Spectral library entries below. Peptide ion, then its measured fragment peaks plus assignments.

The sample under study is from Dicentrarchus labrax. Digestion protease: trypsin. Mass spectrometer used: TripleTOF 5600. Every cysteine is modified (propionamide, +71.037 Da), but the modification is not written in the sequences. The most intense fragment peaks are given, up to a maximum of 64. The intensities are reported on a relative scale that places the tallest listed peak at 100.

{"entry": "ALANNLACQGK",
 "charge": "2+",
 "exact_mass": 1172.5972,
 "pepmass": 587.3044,
 "peaks": [[120.0773, 11], [185.1294, 26, "b2"], [186.0944, 11], [197.1045, 11], [231.1139, 11], [279.1200, 5], [279.1719, 5], [320.1269, 11], [332.2033, 11, "y3"], [348.1637, 11], [370.1895, 11], [384.1991, 11], [394.1682, 11], [413.2084, 11], [437.1499, 11], [478.2428, 11], [486.7253, 11, "y9-NH3^2"], [506.2484, 26, "y4"], [523.6808, 21], [539.6721, 16], [563.2814, 16], [564.7435, 16], [577.2772, 89, "y5"], [632.2298, 11], [653.2850, 11], [685.3222, 11], [688.2971, 11], [690.3534, 17, "y6"], [729.8734, 11], [735.3602, 16], [765.4677, 11], [787.3816, 32, "y7-NH3"], [804.4130, 16, "y7"], [805.3519, 11], [819.3078, 11], [870.4054, 26], [873.4665, 11], [901.4203, 11, "y8-NH3"], [904.4456, 11], [918.4597, 31, "y8"], [919.4395, 8], [961.4841, 11], [982.4670, 11], [989.4949, 68, "y9"], [1071.0957, 6], [1156.5555, 26], [1173.5984, 100]]}
Reliability: 99%

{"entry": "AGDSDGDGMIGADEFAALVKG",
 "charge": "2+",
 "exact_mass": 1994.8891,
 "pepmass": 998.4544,
 "peaks": [[129.1020, 6], [204.1375, 16, "y2"], [228.1729, 5], [244.0955, 7, "b3"], [301.1111, 4], [303.1995, 14, "y3"], [313.1131, 5, "b4-H2O"], [330.1436, 5], [331.1288, 8, "b4"], [355.2293, 4], [357.1003, 6], [375.1208, 7], [382.1466, 5], [392.1339, 5], [416.2859, 13, "y4"], [428.1400, 6, "b5-H2O"], [446.1519, 8, "b5"], [485.1546, 5, "b6-H2O"], [487.3221, 15, "y5"], [503.1726, 7, "b6"], [545.1682, 5], [558.3565, 9, "y6"], [590.2532, 6], [600.1938, 7, "b7-H2O"], [618.1999, 13, "b7"], [656.2229, 5], [657.2097, 20, "b8-H2O"], [659.2590, 5], [660.2369, 5], [662.2817, 8], [675.2166, 8, "b8"], [676.2487, 6], [705.4371, 10, "y7"], [712.2579, 4], [730.2721, 13], [743.3293, 5], [770.2542, 5], [775.3568, 13], [788.2552, 22, "b9-H2O"], [806.2578, 30, "b9"], [817.4020, 4], [834.4708, 7, "y8"], [846.4296, 5], [874.4274, 13], [888.4532, 4], [891.3741, 9], [901.3445, 9, "b10-H2O"], [919.3395, 31, "b10"], [949.4966, 11, "y9"], [950.5184, 4], [987.5109, 4], [1014.5475, 7], [1020.5432, 11, "y10"], [1047.4186, 4, "b12"], [1077.5603, 100, "y11"], [1150.5428, 5], [1151.5591, 9], [1190.6398, 48, "y12"], [1291.4829, 5, "b14"], [1321.6755, 5, "y13"], [1378.6978, 21, "y14"], [1493.7374, 6, "y15"], [1834.9662, 6], [1995.8948, 76, "parent"]]}
Reliability: 99%